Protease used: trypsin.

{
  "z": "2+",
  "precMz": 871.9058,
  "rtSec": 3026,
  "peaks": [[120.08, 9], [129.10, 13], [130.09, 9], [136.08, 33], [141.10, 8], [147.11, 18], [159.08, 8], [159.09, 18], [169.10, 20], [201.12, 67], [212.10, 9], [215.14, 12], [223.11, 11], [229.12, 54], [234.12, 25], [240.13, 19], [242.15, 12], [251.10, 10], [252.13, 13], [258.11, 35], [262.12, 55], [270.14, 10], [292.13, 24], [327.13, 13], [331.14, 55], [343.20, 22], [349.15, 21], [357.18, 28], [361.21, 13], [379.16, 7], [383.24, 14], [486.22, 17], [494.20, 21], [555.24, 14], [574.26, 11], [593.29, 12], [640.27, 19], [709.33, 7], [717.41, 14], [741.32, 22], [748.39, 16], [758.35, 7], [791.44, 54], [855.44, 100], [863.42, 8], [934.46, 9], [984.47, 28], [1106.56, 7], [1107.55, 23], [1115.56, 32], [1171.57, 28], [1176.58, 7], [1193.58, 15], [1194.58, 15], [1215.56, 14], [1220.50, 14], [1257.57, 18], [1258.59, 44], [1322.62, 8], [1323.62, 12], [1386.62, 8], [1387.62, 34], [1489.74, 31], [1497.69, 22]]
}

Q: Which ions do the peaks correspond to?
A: y1-18 at 129.10 | y1-17 at 130.09 | y1 at 147.11 | imm. W at 159.09 | a2 at 201.12 | b2 at 229.12 | b3 at 357.18 | y3 at 383.24 | b4 at 486.22 | b5-18 at 555.24 | internal PM[Oxidation]LDHV at 709.33 | b6-18 at 741.32 | y7-64 at 791.44 | y7 at 855.44 | y9-64 at 1106.56

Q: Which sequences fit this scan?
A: DLQESWEPM[Oxidation]LDHVK
How sure: 99%

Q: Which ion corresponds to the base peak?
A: The signal at m/z 855.44 corresponds to y7, namely the last 7 residues (PMLDHVK), charge 1+.

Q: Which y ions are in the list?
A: y1, y3 and y7.